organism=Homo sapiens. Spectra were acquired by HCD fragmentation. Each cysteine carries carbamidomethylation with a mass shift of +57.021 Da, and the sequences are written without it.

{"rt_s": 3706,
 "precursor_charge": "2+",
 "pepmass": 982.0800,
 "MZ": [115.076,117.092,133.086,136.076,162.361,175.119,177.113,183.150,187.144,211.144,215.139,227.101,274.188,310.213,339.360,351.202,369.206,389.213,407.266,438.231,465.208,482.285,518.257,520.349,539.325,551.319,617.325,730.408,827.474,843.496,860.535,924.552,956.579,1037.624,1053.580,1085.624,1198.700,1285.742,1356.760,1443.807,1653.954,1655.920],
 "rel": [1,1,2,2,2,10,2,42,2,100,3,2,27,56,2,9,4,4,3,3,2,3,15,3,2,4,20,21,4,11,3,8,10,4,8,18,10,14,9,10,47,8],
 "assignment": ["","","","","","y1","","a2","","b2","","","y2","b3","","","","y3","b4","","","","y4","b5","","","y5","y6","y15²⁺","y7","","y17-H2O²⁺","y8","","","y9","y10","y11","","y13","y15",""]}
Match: PLVPLSASIELILVEDVR
Conf.: 99%
Calculated monoisotopic mass: 1962.1401 Da; Error: +2.7 ppm; Explained intensity: 85%; Cleavages seen: 15 of 17; Protein match: Nuclear pore membrane glycoprotein 210 (NUP210, Q8TEM1); Measured neutral mass: 1962.145 Da; Residues whose order the peaks leave open: P1-L2, S6-A7